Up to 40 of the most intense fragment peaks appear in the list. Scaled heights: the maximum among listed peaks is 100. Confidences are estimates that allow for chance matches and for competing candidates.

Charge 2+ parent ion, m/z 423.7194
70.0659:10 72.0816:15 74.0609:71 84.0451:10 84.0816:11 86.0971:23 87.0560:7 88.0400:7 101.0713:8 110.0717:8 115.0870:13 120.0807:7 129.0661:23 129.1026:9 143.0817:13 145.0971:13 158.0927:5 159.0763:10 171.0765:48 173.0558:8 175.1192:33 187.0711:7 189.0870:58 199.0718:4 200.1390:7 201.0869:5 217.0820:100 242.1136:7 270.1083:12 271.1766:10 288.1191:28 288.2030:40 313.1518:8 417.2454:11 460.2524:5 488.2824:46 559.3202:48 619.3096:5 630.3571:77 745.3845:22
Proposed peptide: TDAAAELR
Estimated confidence: 0.99
Mods: none | Formula: C34H59N11O14 | Monoisotopic mass: 845.4243 Da | Intensity explained: 77% | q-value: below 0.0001 | Source protein: non-specific serine/threonine protein kinase (MXAN_4841, Q1D2X1) | Species: Myxococcus xanthus | Order not fixed by the main ion series: none
Peak identities: 74.0609 (a1), 84.0451 (E-H2O immonium), 86.0971 (L/I immonium), 88.0400 (D immonium), 115.0870 (internal AA-CO), 143.0817 (internal AA), 158.0927 (y1-NH3), 159.0763 (internal DA-CO), 175.1192 (y1), 187.0711 (internal DA), 189.0870 (a2), 199.0718 (b2-H2O), 201.0869 (internal AE), 217.0820 (b2), 270.1083 (b3-H2O), 271.1766 (y2-NH3), 288.1191 (b3), 288.2030 (y2), 417.2454 (y3), 488.2824 (y4), 559.3202 (y5), 630.3571 (y6), 745.3845 (y7)

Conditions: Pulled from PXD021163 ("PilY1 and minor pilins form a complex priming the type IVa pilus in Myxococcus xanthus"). The sample was obtained from Myxococcus xanthus DK 1622. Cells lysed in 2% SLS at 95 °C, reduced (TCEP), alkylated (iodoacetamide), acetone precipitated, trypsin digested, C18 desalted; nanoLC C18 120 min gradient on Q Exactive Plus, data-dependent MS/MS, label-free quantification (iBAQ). Experimental condition: strain: DK1622 derivative. Digestion was done with trypsin.